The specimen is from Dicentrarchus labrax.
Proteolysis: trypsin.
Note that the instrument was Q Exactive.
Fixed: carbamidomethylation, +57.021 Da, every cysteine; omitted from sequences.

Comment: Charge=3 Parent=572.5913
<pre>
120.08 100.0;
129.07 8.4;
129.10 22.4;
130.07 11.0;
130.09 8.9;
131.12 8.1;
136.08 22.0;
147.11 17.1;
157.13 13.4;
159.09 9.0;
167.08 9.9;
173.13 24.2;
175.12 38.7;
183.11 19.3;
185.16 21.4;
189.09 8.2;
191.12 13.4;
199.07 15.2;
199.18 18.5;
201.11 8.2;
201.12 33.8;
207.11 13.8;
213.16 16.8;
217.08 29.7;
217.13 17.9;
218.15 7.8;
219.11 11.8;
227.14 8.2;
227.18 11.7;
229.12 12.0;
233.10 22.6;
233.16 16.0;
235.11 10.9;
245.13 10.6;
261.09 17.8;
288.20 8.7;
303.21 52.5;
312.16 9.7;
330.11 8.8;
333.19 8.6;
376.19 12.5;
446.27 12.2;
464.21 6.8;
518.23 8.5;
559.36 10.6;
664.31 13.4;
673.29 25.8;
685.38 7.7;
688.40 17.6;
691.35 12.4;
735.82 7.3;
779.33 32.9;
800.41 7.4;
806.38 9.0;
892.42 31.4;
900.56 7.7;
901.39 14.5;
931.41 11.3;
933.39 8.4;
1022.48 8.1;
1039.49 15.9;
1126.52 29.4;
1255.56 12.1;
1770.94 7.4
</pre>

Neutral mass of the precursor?
(m/z − 1.00728) × 3 = 1714.752 Da.

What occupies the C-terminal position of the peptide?
R, that is, arginine.

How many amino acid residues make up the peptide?
14 residues.

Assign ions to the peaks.
* 175.12 = y1 +R
* 303.21 = y2 +K
* 664.31 = y5 +DMD
* 779.33 = y6 +D
* 892.42 = y7 +L
* 1039.49 = y8 +F
* 1126.52 = y9 +S
* 1255.56 = y10 +E
* 201.12 = b2 +LS
* 183.11 = b2-H2O
* 312.16 = b3-H2O
* 173.13 = a2
* 376.19 = internal FLD
* 120.08 = immonium F

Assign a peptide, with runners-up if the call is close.
LSEMESFLDDMDKR
Estimated confidence: very high

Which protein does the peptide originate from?
U3 small nucleolar ribonucleoprotein protein MPP10 (mphosph10, A0A8C4I575), residues 193 to 206.